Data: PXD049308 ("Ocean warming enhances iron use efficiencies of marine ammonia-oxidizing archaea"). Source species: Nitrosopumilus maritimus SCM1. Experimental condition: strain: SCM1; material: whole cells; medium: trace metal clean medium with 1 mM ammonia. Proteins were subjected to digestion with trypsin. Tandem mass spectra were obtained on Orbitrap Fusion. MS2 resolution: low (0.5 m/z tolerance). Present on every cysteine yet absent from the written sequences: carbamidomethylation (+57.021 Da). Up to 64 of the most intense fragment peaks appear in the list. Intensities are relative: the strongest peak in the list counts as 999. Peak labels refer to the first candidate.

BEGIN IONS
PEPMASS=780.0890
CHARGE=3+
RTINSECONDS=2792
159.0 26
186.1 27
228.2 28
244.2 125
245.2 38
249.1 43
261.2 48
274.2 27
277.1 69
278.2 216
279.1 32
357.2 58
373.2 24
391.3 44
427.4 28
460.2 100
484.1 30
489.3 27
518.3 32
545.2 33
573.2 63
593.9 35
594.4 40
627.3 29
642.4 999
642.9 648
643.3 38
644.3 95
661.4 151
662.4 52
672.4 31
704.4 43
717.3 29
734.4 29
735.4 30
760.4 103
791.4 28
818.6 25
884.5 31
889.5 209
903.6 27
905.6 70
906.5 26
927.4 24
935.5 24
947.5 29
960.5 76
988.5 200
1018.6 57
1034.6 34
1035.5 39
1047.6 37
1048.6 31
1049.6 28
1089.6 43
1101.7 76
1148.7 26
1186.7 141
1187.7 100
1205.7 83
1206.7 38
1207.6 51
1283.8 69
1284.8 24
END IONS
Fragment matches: 244.2 y2; 704.4 y6; 903.6 y8; 960.5 y9; 1047.6 y10; 1148.7 y11; 1205.7 y12; 278.2 b2; 391.3 b3; 734.4 b6; 1034.6 b10; 261.2 b2-NH3; 373.2 b3-H2O; 935.5 a9; 644.3 y13-NH3 2+ or y13-H2O 2+; 1206.7 y12 M+1
Potential peptides:
- YNIPFVTGAAVGTSGQAFTVLPK [99%]
Mods: none | Elemental formula: C109H168N26O31 | Monoisotopic mass: 2337.2369 Da | Error: +3.5 ppm | Intensity explained: 19% | Cleavages seen: 11 of 22 | Residues the ladder does not order: Y1-N2, P4-V6, T7-A10, Q16-A17, F18-L21, P22-K23